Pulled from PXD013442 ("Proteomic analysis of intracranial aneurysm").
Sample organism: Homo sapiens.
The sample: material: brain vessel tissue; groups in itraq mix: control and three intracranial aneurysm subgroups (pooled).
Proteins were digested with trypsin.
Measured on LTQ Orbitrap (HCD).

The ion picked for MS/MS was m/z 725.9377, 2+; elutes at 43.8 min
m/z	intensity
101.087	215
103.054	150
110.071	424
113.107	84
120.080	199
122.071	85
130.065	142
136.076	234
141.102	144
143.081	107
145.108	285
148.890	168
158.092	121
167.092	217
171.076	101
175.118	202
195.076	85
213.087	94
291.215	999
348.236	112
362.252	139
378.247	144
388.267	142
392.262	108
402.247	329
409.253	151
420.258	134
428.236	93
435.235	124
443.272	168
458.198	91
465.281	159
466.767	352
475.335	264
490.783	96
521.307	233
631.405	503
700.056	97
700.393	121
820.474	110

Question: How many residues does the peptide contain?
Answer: Number of residues: 8.

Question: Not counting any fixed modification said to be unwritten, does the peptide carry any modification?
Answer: Yes; an iTRAQ 4-plex tag on the N-terminus, an iTRAQ 4-plex tag on K1 and an iTRAQ 4-plex tag on K8.

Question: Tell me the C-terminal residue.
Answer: K = lysine.

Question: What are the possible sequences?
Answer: [iTRAQ4plex]-K[iTRAQ4plex]VDWLTEK[iTRAQ4plex], probability 95%

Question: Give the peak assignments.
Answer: cleaved tag at 145.108 | y1+ at 291.215 | y2-H2O+ at 402.247 | y2+ at 420.258 | y3+ at 521.307 | b3+ at 631.405 | y5+ at 820.474

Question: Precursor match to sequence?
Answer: Calc. m/z 725.9351, error +3.6 ppm.